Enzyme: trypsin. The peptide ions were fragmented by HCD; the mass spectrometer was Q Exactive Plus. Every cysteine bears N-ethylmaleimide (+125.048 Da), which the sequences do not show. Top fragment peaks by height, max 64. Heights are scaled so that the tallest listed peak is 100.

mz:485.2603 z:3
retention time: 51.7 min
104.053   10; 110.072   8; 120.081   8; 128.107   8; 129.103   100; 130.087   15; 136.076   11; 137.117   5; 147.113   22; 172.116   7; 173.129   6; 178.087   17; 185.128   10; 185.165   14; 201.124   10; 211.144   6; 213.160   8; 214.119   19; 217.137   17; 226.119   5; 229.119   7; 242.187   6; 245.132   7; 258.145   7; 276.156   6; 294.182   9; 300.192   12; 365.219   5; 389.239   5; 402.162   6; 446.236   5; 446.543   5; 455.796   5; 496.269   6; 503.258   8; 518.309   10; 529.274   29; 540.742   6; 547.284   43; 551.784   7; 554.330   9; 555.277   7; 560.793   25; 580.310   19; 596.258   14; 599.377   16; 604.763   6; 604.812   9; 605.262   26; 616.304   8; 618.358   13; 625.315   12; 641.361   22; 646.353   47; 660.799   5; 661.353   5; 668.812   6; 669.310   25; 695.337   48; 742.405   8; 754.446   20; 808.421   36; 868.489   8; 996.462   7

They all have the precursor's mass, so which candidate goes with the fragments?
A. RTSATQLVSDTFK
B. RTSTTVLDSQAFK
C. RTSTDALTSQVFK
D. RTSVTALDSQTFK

B fits best. Tally of matched b and y ions: 2 for A, 9 for B, 3 for C and 3 for D.

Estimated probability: 0.99
Ions assigned: y1-18 at 129.103; y6 at 695.337; b6 at 646.353; b5 at 547.284; y7 at 808.421; b5-18 at 529.274; y1 at 147.113; y5 at 580.310; y1-17 at 130.087; a6 at 618.358; y2 at 294.182; imm. F at 120.081; b7-17 at 742.405; DSQA internal at 402.162; b4 at 446.236; y3 at 365.219